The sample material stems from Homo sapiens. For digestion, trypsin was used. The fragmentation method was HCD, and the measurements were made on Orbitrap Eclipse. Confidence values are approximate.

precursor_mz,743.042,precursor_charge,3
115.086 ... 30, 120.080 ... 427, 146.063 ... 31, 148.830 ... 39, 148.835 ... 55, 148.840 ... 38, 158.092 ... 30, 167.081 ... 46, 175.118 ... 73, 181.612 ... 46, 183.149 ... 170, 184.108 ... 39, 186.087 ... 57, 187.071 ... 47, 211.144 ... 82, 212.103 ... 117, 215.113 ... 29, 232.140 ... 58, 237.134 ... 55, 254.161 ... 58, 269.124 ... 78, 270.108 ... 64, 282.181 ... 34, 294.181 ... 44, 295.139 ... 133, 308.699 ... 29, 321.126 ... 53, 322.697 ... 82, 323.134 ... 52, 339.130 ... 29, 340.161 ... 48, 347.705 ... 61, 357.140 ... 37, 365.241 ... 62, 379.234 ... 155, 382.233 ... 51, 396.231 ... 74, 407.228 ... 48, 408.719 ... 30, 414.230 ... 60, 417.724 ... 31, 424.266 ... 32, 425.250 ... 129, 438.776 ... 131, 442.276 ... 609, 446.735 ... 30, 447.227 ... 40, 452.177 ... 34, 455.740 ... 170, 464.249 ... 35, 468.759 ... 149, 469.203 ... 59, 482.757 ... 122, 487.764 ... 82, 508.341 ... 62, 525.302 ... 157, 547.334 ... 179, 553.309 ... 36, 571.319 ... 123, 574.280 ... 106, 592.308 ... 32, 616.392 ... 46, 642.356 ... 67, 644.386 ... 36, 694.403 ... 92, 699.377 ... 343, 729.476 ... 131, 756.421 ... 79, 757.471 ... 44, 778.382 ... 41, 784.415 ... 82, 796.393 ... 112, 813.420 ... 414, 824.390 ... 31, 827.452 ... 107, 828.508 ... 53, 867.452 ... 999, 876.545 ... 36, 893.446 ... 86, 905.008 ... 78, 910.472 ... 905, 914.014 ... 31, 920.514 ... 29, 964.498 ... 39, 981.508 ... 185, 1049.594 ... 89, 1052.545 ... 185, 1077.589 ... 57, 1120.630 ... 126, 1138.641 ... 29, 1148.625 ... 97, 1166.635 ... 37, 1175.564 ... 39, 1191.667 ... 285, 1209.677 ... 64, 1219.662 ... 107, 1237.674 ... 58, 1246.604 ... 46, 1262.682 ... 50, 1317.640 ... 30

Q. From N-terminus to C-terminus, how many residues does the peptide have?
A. The peptide is 20 residues long.

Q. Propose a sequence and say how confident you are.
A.
#1 [Acetyl]-MFPRPLT[Phospho]PLAAPNGAEPLGR	0.99

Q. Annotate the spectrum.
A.
175.118: y1
232.140: y2
442.276: y4
571.319: y5
642.356: y6
699.377: y7
813.420: y8
910.472: y9
455.740: y9++
981.508: y10
1052.545: y11
1262.682: y13
321.126: b2
574.280: b4
784.415: b6
1175.564: b9
1246.604: b10
1317.640: b11
158.092: y1-NH3
215.113: y2-NH3
424.266: y4-H2O
425.250: y4-NH3
553.309: y5-H2O
796.393: y8-NH3
893.446: y9-NH3
446.735: y9-H2O++
447.227: y9-NH3++
905.008: y18-H3PO4++
867.452: b7-H3PO4
964.498: b8-H3PO4
482.757: b8-H3PO4++
1077.589: b9-H3PO4
1148.625: b10-H3PO4
1219.662: b11-H3PO4
146.063: a1
756.421: a6
183.149: internal PL-CO
184.108: internal PN-CO
211.144: internal PL
212.103: internal PN
254.161: internal PR
269.124: internal PNG
282.181: internal PLA
340.161: internal APNG
469.203: internal PNGAE
120.080: Imm-F

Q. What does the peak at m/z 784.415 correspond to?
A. The identity of the m/z 784.415 peak is b6: the first 6 residues (MFPRPL), charge 1+.

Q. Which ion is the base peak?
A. What appears at m/z 867.452 is b7-H3PO4, namely the first 7 residues (MFPRPLT), charge 1+ after loss of phosphoric acid.

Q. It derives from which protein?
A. Carbohydrate sulfotransferase 14 (CHST14, Q8NCH0), residues 1 to 20.

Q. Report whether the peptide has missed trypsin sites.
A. None present.